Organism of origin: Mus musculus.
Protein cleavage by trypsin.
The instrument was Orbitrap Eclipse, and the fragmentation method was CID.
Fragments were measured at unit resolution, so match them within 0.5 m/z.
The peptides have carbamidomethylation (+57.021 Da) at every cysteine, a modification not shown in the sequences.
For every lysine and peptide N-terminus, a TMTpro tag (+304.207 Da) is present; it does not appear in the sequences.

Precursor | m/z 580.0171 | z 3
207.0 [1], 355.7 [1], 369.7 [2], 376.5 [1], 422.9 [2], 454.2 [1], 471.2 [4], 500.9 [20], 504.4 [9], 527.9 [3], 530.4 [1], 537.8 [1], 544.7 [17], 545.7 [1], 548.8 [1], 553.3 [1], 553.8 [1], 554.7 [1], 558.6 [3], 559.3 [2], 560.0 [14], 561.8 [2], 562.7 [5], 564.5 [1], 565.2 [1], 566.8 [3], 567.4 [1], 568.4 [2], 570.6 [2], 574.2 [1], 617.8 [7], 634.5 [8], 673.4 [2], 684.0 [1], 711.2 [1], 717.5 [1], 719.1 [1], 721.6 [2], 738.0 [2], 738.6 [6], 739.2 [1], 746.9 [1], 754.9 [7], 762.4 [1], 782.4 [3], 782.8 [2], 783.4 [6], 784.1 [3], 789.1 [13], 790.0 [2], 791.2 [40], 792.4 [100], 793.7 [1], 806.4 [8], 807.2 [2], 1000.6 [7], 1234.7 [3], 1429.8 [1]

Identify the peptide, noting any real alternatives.
AQPHPKPQAR
Confidence in the match: high, 98%

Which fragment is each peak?
b4++ = 369.7, y4+ = 471.2, y6++ = 500.9, b2+ = 504.4, y8++ = 617.8, b6++ = 634.5, b8-H2O++ = 738.0, b9++ = 782.4, y6+ = 1000.6, y8+ = 1234.7

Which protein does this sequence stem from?
Zinc finger protein 512 (Znf512, Q69Z99), residues 135 to 144 (not unique: other genes encoding it, 1).

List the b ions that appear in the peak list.
b2, b4, b6 and b9.

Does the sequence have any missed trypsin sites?
None present.